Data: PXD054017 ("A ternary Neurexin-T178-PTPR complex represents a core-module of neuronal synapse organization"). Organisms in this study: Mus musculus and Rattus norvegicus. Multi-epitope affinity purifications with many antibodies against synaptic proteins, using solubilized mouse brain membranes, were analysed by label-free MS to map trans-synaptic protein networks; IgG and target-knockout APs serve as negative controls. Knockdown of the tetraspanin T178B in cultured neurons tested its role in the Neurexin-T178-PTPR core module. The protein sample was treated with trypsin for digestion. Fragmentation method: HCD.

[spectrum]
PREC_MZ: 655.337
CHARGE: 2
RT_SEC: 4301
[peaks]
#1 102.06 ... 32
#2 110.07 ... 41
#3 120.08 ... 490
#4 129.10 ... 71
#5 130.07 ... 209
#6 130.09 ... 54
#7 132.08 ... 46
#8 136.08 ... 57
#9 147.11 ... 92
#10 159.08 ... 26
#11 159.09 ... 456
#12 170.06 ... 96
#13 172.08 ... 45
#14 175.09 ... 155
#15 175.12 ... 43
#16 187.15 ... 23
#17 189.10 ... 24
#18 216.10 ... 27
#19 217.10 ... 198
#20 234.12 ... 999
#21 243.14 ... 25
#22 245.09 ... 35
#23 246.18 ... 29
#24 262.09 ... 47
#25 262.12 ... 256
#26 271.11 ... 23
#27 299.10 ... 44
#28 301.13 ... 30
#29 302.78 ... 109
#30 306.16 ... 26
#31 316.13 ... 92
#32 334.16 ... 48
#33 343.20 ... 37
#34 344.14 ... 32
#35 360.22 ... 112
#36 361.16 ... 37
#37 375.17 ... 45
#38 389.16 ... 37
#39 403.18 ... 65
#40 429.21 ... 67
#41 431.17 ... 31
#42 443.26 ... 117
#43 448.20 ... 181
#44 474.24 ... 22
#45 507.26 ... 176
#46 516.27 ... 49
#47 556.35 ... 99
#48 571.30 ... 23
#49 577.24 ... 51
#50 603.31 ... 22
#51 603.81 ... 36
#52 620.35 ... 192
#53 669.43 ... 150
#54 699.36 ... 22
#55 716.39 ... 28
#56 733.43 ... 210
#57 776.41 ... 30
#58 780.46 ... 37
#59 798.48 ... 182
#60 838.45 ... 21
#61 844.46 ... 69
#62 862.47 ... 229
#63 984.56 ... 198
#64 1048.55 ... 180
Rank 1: NFWELLM(ox)NVK
Match confidence: 99%
Other possibilities: none close
Elemental formula: C61H92N14O16S; Calculated mass: 1308.6536 Da
Peak identities: 234.12 = a2, 120.08 = Imm-F, 159.09 = Imm-W, 262.12 = b2, 862.47 = y7, 733.43 = y6, 984.56 = y8-CH4SO, 620.35 = y5, 798.48 = y7-CH4SO, 448.20 = b3, 1048.55 = y8, 507.26 = y4, 669.43 = y6-CH4SO, 443.26 = y4-CH4SO, 360.22 = y3, 556.35 = y5-CH4SO, 147.11 = y1, 316.13 = int WE, 129.10 = y1-H2O, 844.46 = y7-H2O, 429.21 = int WEL, 130.09 = y1-NH3, 577.24 = b4, 516.27 = y8-NH3(2+), 334.16 = int FW, 262.09 = int M(ox)N, 375.17 = int LM(ox)N, 343.20 = y3-NH3, 361.16 = int M(ox)NV, 245.09 = b2-NH3, 102.06 = Imm-E, 431.17 = b3-NH3, 246.18 = y2, 306.16 = int FW-CO, 243.14 = int EL, 474.24 = int LM(ox)NV, 603.31 = y5-NH3